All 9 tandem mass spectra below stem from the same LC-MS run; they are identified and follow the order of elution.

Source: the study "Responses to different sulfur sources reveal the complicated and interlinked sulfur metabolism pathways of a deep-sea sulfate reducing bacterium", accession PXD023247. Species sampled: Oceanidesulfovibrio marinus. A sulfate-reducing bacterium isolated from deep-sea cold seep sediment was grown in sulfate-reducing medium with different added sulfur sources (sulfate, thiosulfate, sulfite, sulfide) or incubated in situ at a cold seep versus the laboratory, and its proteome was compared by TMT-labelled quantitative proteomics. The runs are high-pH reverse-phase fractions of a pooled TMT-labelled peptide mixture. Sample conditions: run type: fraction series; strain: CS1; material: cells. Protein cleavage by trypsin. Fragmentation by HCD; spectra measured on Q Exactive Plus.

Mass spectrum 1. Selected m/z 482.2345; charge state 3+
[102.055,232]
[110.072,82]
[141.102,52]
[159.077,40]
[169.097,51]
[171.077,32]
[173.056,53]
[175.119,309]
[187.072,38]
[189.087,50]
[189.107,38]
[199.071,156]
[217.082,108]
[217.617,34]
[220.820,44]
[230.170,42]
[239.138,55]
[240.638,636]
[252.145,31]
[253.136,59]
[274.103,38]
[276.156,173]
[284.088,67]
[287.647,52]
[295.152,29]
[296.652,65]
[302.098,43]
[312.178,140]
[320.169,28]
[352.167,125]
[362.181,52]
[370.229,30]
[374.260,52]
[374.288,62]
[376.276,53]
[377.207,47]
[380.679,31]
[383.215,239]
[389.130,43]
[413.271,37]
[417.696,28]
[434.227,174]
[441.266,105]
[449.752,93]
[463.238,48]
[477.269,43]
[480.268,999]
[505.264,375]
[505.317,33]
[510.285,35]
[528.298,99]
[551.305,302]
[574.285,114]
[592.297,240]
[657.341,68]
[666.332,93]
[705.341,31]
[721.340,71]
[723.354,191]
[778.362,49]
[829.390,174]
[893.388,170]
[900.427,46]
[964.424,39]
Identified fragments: 175.119 (y1) | 312.178 (y2) | 383.215 (y3) | 480.268 (y4) | 240.638 (y4²⁺) | 551.305 (y5) | 276.156 (y5²⁺) | 666.332 (y6) | 723.354 (y7) | 362.181 (y7²⁺) | 377.207 (b1) | 434.227 (b2) | 505.264 (b3) | 592.297 (b4) | 721.340 (b5) | 778.362 (b6) | 893.388 (b7) | 964.424 (b8) | 295.152 (y2-NH3) | 463.238 (y4-NH3) | 705.341 (y7-H2O) | 417.696 (y8-H2O²⁺) | 370.229 (b2-CH4SO) | 441.266 (b3-CH4SO) | 528.298 (b4-CH4SO) | 574.285 (b4-H2O) | 657.341 (b5-CH4SO) | 829.390 (b7-CH4SO) | 900.427 (b8-CH4SO) | 477.269 (a3) | 141.102 (int AP-CO) | 159.077 (int AS) | 169.097 (int AP) | 173.056 (int GD) | 187.072 (int EG) | 189.087 (int SE-CO) | 199.071 (int SE-H2O) | 217.082 (int SE) | 274.103 (int SEG) | 284.088 (int EGD-H2O) | 302.098 (int EGD) | 389.130 (int SEGD) | 102.055 (imm E) | 110.072 (imm H) | 230.170 (intact tag)
Interpretation: [TMT6plex]-M[Oxidation]GASEGDAPAHR via the M+1 peak
Estimated probability: 99%
Bonds covered: 11 of 11
Protein match: Ribosomal RNA small subunit methyltransferase H (rsmH, A0ABX6NKR9)

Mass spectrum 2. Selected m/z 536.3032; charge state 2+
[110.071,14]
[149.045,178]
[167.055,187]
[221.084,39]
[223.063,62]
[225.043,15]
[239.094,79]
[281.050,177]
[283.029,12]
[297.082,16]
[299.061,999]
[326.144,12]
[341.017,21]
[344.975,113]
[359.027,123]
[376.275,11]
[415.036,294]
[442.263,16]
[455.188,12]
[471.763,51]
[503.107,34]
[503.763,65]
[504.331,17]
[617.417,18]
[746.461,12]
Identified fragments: 376.275 (y1) | 504.331 (y2) | 617.417 (y3) | 746.461 (y4) | 442.263 (y5²⁺) | 326.144 (b3) | 455.188 (b4) | 110.071 (imm H)
Interpretation: TSHEIQK[TMT6plex]
Estimated probability: 90%
Bonds covered: 5 of 6
Protein match: Pyruvate:ferredoxin oxidoreductase (nifJ, A0ABX6NC80)

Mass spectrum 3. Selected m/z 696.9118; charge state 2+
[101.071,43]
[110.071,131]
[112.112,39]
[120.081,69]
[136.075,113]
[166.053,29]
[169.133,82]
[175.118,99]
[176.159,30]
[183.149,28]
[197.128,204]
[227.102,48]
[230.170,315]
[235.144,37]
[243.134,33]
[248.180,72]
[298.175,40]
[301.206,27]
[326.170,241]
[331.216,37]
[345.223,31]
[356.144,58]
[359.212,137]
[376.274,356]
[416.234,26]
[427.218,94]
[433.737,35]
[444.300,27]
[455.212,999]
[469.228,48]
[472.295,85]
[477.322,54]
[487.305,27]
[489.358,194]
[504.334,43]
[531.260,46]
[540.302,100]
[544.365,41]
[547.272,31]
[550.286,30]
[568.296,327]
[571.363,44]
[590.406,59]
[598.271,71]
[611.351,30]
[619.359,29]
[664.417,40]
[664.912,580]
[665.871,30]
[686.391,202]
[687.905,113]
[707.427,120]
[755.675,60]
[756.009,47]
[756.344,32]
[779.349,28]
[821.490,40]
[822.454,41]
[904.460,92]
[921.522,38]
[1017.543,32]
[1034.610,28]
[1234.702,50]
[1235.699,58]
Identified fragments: 376.274 (y1) | 489.358 (y2) | 707.427 (y3) | 822.454 (y4) | 921.522 (y5) | 1034.610 (y6) | 359.212 (b1) | 472.295 (b2) | 571.363 (b3) | 686.391 (b4) | 904.460 (b5) | 1017.543 (b6) | 331.216 (a1) | 444.300 (a2) | 687.905 (precursor-H2O²⁺) | 230.170 (intact tag)
Interpretation: [TMT6plex]-EIVDW[Dioxidation]IK[TMT6plex]
Estimated probability: 90%
Bonds covered: 6 of 6
Protein match: Electron transfer flavoprotein subunit beta (DQK91_00990, A0A6P1ZL71)

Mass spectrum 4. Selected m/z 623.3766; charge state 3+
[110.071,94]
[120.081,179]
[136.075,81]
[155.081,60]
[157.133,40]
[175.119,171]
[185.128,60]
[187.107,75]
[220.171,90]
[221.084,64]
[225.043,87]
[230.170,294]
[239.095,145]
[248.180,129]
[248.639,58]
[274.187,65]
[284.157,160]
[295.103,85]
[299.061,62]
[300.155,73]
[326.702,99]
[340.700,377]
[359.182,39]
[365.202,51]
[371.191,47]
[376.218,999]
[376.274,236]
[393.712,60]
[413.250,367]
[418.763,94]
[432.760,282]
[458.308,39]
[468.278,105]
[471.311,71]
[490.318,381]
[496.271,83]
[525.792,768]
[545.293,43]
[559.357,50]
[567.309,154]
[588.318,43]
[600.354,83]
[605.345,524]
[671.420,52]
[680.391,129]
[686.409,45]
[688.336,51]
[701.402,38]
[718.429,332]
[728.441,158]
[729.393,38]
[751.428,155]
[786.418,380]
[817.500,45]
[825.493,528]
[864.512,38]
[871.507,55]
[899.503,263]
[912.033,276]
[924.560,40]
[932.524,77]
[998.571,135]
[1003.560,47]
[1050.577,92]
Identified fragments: 376.274 (y1) | 490.318 (y2) | 605.345 (y3) | 718.429 (y4) | 817.500 (y5) | 932.524 (y6) | 1003.560 (y7) | 686.409 (y11²⁺) | 496.271 (b2) | 248.639 (b2²⁺) | 567.309 (b3) | 284.157 (b3²⁺) | 680.391 (b4) | 340.700 (b4²⁺) | 751.428 (b5) | 376.218 (b5²⁺) | 864.512 (b6) | 432.760 (b6²⁺) | 468.278 (b7²⁺) | 1050.577 (b8) | 525.792 (b8²⁺) | 588.318 (y3-NH3) | 701.402 (y4-NH3) | 157.133 (int AL-CO) | 185.128 (int AL) | 300.155 (int LAD) | 371.191 (int ALAD) | 110.071 (imm H) | 230.170 (intact tag)
Interpretation: [TMT6plex]-EHALALADVLN[Deamidated]NK[TMT6plex] via the M+1 peak
Estimated probability: 90%
Bonds covered: 11 of 12
Protein match: 4Fe-4S dicluster domain-containing protein (DQK91_21730, A0A6P1ZAH7)

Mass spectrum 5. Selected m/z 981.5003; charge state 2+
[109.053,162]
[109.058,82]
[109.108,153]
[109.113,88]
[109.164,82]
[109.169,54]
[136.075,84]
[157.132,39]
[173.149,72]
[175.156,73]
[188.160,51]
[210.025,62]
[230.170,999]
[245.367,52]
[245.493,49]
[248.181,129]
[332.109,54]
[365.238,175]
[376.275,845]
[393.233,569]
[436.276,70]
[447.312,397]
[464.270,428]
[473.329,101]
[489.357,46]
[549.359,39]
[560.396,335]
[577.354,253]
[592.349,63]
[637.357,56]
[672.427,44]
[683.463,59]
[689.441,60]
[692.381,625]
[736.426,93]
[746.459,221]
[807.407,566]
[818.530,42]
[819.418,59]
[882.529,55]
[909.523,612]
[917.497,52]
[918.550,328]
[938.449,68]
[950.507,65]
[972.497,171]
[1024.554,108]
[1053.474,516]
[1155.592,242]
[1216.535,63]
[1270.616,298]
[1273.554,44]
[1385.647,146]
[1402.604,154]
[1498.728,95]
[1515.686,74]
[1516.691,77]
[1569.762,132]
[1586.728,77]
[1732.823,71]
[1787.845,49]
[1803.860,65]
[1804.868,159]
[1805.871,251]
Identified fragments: 376.275 (y1) | 447.312 (y2) | 560.396 (y3) | 689.441 (y4) | 746.459 (y5) | 909.523 (y6) | 1024.554 (y7) | 1155.592 (y8) | 1270.616 (y9) | 1385.647 (y10) | 1498.728 (y11) | 1569.762 (y12) | 393.233 (b1) | 464.270 (b2) | 577.354 (b3) | 692.381 (b4) | 807.407 (b5) | 938.449 (b6) | 1053.474 (b7) | 1216.535 (b8) | 1273.554 (b9) | 1402.604 (b10) | 1515.686 (b11) | 1586.728 (b12) | 365.238 (a1) | 436.276 (a2) | 549.359 (a3) | 972.497 (precursor-H2O²⁺) | 136.075 (imm Y) | 230.170 (intact tag) | 1516.691 (b11 M+1)
Interpretation: [TMT6plex]-YALDDMDYGELAK[TMT6plex]
Estimated probability: 99%
Bonds covered: 12 of 12
Protein match: Bacterioferritin (DQK91_16975, A0A6P1ZEG7)

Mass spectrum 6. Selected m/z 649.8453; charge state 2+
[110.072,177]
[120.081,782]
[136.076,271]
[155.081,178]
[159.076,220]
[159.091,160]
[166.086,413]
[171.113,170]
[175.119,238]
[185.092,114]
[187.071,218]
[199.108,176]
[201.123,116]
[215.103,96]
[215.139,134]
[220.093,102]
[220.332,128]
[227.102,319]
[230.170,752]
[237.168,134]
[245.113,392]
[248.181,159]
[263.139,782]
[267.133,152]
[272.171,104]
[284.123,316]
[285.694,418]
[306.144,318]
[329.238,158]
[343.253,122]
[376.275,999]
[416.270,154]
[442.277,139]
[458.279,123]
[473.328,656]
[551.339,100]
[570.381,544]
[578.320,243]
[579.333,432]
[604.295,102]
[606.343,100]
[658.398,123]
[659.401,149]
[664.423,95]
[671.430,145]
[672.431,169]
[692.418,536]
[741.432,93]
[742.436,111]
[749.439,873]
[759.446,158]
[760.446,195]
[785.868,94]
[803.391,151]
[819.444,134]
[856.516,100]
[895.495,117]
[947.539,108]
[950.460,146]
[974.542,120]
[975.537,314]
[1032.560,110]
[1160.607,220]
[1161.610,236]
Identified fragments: 166.086 (y1) | 267.133 (y2) | 329.238 (b1) | 416.270 (b2) | 579.333 (b3) | 692.418 (b4) | 749.439 (b5) | 975.537 (b7) | 1032.560 (b8) | 306.144 (y3-H2O) | 551.339 (a3) | 664.423 (a4) | 947.539 (a7) | 284.123 (int GPE) | 120.081 (imm F) | 136.076 (imm Y) | 230.170 (intact tag)
Interpretation: [TMT6plex]-VSYLGPEGTF
Estimated probability: 99%
Bonds covered: 8 of 9

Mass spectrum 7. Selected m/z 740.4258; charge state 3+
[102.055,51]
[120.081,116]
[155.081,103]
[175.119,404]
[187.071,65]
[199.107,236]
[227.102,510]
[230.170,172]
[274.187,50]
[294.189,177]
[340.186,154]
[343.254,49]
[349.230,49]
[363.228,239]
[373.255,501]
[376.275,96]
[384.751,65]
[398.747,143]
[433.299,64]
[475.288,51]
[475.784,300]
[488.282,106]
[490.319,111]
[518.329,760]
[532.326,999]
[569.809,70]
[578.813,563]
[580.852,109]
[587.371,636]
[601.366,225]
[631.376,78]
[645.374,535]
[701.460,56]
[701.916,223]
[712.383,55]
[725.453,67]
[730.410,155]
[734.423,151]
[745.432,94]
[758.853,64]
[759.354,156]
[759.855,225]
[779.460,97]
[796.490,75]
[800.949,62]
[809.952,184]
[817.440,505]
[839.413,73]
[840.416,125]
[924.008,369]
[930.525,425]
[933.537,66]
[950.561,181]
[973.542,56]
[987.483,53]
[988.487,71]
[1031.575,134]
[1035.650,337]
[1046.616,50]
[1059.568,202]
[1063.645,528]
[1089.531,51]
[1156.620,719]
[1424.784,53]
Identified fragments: 175.119 (y1) | 274.187 (y2) | 373.255 (y3) | 488.282 (y4) | 601.366 (y5) | 730.410 (y6) | 817.440 (y7) | 930.525 (y8) | 1059.568 (y9) | 1156.620 (y10) | 578.813 (y10²⁺) | 343.254 (b1) | 725.453 (b4) | 363.228 (b4²⁺) | 796.490 (b5) | 398.747 (b5²⁺) | 950.561 (b7) | 475.784 (b7²⁺) | 1063.645 (b8) | 532.326 (b8²⁺) | 580.852 (b9²⁺) | 645.374 (b10²⁺) | 701.916 (b11²⁺) | 745.432 (b12²⁺) | 809.952 (b13²⁺) | 924.008 (b15²⁺) | 973.542 (b16²⁺) | 569.809 (y10-H2O²⁺) | 779.460 (b5-NH3) | 933.537 (b7-NH3) | 1046.616 (b8-NH3) | 800.949 (b13-H2O²⁺) | 1035.650 (a8) | 734.423 (precursor-H2O³⁺) | 155.081 (int PG) | 199.107 (int PE-CO) | 227.102 (int PE) | 340.186 (int LPE) | 102.055 (imm E) | 230.170 (intact tag)
Interpretation: [TMT6plex]-LRPEAPGLPELSELDVVR
Estimated probability: 99%
Bonds covered: 14 of 17

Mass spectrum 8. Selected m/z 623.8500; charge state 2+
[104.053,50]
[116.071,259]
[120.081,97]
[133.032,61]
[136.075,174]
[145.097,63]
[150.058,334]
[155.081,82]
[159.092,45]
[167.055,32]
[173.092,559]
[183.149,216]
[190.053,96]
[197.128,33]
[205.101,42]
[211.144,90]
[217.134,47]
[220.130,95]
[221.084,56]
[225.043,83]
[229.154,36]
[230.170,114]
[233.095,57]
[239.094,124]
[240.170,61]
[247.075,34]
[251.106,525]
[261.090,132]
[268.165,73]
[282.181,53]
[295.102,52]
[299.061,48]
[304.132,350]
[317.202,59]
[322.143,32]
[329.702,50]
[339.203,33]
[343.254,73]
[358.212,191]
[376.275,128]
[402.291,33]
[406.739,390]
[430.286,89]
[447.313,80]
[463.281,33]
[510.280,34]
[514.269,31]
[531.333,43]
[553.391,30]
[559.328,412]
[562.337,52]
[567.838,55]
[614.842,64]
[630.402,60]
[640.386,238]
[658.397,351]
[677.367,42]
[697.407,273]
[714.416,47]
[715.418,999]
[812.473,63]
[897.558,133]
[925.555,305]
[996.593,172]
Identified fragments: 150.058 (y1) | 251.106 (y2) | 322.143 (y3) | 317.202 (b1) | 430.286 (b2) | 559.328 (b3) | 658.397 (b4) | 715.418 (b5) | 812.473 (b6) | 925.555 (b7) | 996.593 (b8) | 233.095 (y2-H2O) | 304.132 (y3-H2O) | 514.269 (y5-H2O) | 640.386 (b4-H2O) | 697.407 (b5-H2O) | 402.291 (a2) | 531.333 (a3) | 630.402 (a4) | 897.558 (a7) | 614.842 (precursor-H2O²⁺) | 145.097 (int AT-CO) | 155.081 (int GP) | 173.092 (int AT) | 183.149 (int PL-CO) | 211.144 (int PL) | 268.165 (int GPL) | 282.181 (int PLA) | 339.203 (int GPLA) | 104.053 (imm M) | 230.170 (intact tag)
Interpretation: [TMT6plex]-SIEVGPLATM
Estimated probability: 99%
Bonds covered: 9 of 9
Protein match: Periplasmic [NiFe] hydrogenase large subunit (DQK91_07035, A0A6P1ZIP9)

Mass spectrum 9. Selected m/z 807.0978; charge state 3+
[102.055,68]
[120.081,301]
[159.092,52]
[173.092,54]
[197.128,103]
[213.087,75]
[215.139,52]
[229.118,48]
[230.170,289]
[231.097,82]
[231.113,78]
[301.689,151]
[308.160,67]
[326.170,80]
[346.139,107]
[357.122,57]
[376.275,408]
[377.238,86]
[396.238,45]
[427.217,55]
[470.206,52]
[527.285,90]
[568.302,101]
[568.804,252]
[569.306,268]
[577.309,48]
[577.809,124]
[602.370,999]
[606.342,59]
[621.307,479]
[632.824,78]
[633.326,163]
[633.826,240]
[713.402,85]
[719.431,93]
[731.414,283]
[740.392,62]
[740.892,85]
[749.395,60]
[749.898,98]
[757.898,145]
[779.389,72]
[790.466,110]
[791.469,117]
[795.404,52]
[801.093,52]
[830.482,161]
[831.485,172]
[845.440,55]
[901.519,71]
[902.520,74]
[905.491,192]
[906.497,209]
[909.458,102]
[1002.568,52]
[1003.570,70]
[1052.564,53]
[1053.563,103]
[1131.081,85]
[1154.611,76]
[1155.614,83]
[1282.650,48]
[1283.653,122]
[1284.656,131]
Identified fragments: 376.275 (y1) | 602.370 (y3) | 301.689 (y3²⁺) | 731.414 (y4) | 830.482 (y5) | 901.519 (y6) | 1002.568 (y7) | 757.898 (y11²⁺) | 377.238 (b1) | 606.342 (b3) | 719.431 (b4) | 790.466 (b5) | 905.491 (b6) | 1052.564 (b7) | 713.402 (y4-H2O) | 801.093 (precursor-H2O³⁺) | 173.092 (int TA) | 197.128 (int TL-H2O) | 215.139 (int TL) | 229.118 (int VE) | 308.160 (int VEP-H2O) | 326.170 (int VEP) | 102.055 (imm E) | 120.081 (imm F) | 230.170 (intact tag) | 831.485 (y5 M+1) | 902.520 (y6 M+1) | 906.497 (b6 M+1)
Interpretation: [TMT6plex]-FQTLADFTEITAVEPEK[TMT6plex] with a sodium ion in place of a proton (+21.982 Da) (unlocalised)
Estimated probability: 90%
Protein match: Large ribosomal subunit protein uL2 (rplB, A0A6P1ZCN1)